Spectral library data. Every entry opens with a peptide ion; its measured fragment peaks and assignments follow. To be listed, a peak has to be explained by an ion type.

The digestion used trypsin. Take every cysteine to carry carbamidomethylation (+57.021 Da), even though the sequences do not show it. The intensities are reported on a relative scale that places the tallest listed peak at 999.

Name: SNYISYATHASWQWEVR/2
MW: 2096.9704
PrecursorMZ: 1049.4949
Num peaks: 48
110.071 44 imm H
136.075 281 imm Y
159.091 32 imm W
175.119 221 y1
201.123 45 internal-IS
202.082 815 b2
249.159 85 internal-YI-CO
274.187 221 y2
277.154 31 internal-YI
337.151 79 a3
346.176 40 internal-YIS-H2O
347.136 34 b3-H2O
364.186 42 internal-YIS
365.145 999 b3
403.229 105 y3
450.232 35 a4
478.228 148 b4
537.266 38 a5
547.250 76 b5-H2O
548.234 37 b5-NH3
565.260 104 b5
589.306 183 y4
685.831 35 y11²⁺
717.367 138 y5
767.362 95 y12²⁺
801.876 42 y13-H2O²⁺
810.878 228 y13²⁺
867.421 103 y14²⁺
903.444 203 y6
940.446 32 y15-NH3²⁺
948.953 130 y15²⁺
990.477 539 y7
1009.472 42 a9
1019.461 32 b9-H2O
1037.468 90 b9
1040.487 140 precursor-H2O²⁺
1040.986 272 precursor-NH3²⁺
1061.513 704 y8
1108.501 103 b10
1198.573 655 y9
1282.597 31 y10-NH3
1299.621 608 y10
1352.648 31 y11-H2O
1370.657 582 y11
1533.722 274 y12
1602.740 78 y13-H2O
1620.750 577 y13
1733.840 98 y14
Match probability: 99%

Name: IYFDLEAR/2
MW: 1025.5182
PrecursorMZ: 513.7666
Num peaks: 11
120.081 128 imm F
136.076 999 imm Y
158.092 50 y1-NH3
175.119 195 y1
246.155 328 y2
249.159 705 a2
277.154 130 b2
488.282 415 y4
603.309 326 y5
750.377 944 y6
913.439 391 y7
Match probability: 99%